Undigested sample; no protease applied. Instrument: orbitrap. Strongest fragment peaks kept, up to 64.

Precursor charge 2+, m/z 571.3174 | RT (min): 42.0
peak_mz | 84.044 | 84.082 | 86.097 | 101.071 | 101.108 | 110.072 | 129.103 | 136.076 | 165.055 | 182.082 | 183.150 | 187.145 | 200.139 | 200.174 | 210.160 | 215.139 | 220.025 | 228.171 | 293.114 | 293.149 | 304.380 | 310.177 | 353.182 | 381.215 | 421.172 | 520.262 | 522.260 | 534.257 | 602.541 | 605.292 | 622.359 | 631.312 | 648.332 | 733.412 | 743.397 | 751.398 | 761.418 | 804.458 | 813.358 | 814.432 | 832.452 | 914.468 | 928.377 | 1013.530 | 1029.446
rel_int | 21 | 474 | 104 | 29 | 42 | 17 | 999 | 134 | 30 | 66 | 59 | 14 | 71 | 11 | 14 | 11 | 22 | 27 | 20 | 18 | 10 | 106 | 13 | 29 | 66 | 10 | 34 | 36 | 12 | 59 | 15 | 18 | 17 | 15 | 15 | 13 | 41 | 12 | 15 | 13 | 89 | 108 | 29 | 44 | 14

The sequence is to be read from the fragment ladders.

The neutral mass is 1140.620 Da for the 2+ precursor at m/z 571.3174.

y series from the C-terminal end, starting value H2O + H+ (19.018):
y1 182.082: +163.064 = Y
y2 310.177: +128.095 = K
y3 381.215: +71.038 = A
y5 622.359: +241.144 = a gap that may be L/I + Q (this step gives no order)
y6 751.398: +129.039 = E
y7 914.468: +163.070 = Y
y8 1013.530: +99.062 = V
MH+ - last y ion: 128.10 = K

b-ion ladder, read starting at the N-terminus, from a single proton (1.007):
b2 228.171: +227.164 = a gap that may be K + V (this step gives no order)
b? 648.332: +420.161 = a gap (residues unknown)
b? 761.418: +113.086 = L/I
b? 832.452: +71.034 = A
Step from the final b ion to the whole peptide (MH+ - H2O): 291.16 = a gap that may be K + Y (this step gives no order)

Joining the ladders at b 648.332 and y 622.359: 128.06 = Q

Match = KVYEQLAKY, mass (calc.) = 1140.618 Da. Telling L from I takes more than these masses.

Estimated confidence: 99%
Peak assignments: 182.08 = y1+; 310.18 = y2+; 381.22 = y3+; 622.36 = y5+; 751.40 = y6+; 914.47 = y7+; 1013.53 = y8+; 228.17 = b2+; 648.33 = b5+; 761.42 = b6+; 832.45 = b7+; 293.15 = y2-NH3+; 210.16 = b2-H2O+; 631.31 = b5-NH3+; 743.40 = b6-H2O+; 814.43 = b7-H2O+; 101.11 = a1+; 200.17 = a2+; 804.46 = a7+; 421.17 = int YEQ; 534.26 = int YEQL; 84.04 = imm E-H2O; 84.08 = imm K-NH3; 86.10 = imm L/I; 101.07 = imm Q; 136.08 = imm Y